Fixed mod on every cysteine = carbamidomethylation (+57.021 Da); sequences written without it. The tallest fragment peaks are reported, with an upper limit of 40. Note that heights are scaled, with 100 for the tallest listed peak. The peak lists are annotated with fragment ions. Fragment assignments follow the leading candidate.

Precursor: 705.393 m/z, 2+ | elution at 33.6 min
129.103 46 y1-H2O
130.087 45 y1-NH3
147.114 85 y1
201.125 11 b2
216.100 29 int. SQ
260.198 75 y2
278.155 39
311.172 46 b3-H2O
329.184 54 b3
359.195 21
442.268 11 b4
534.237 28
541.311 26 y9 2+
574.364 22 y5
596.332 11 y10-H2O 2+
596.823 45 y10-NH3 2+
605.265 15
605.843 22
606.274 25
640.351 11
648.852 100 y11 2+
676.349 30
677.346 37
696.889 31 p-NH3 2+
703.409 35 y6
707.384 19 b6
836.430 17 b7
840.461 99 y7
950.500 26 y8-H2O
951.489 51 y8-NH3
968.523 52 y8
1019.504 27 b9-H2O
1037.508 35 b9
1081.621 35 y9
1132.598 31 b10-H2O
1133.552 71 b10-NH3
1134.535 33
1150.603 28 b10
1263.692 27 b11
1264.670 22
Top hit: ISQLQHENSILK - almost certain, 99%
Elemental formula: C61H104N18O20 | Calculated mass: 1408.7674 Da | Cleavages seen: 10 of 11 | Source protein: Dynactin subunit 1 (DCTN1, Q14203) | Position in protein: 1104-1115 | Protein's organism: Homo sapiens | Observed mass: 1408.771 Da | Order not fixed by the main ion series: N8-S9

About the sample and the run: This sample is of Homo sapiens origin. Dissociation method: HCD.